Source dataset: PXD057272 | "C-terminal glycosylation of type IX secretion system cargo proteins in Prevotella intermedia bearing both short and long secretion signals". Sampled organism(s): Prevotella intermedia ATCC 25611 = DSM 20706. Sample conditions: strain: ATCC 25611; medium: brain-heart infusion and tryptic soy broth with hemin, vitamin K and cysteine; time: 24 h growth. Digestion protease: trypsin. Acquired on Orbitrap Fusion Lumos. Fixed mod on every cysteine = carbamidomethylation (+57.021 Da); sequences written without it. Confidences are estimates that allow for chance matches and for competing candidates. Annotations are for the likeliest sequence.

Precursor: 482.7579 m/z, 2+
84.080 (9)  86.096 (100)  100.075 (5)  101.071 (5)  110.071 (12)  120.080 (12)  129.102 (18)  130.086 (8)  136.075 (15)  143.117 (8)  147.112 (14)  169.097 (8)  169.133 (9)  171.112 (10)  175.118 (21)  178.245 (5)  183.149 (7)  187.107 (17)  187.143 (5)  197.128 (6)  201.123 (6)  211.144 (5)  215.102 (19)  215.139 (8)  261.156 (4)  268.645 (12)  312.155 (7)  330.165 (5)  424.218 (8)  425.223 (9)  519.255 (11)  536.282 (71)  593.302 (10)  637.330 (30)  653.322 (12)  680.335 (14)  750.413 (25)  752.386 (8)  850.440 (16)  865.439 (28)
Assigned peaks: 86.096 is imm. L/I | 536.282 is y4 | 637.330 is y5 | 865.439 is y7 | 750.413 is y6 | 175.118 is y1 | 215.102 is b2 | 187.107 is a2 | 136.075 is imm. Y | 268.645 is y4++ | 519.255 is y4-NH3 | 215.139 is internal-IT | 424.218 is y7-H2O++ | 312.155 is internal-DIT-H2O | 197.128 is internal-IT-H2O | 330.165 is internal-DIT | 187.143 is internal-IT-CO
Leading candidate: VDITPYTR
Confidence in the match: very strong
Mods: none
Formula: C43H69N11O14
Precursor mass error: -1.3 ppm
Intensity explained: 65%
Stretches of unproven order: P5-T7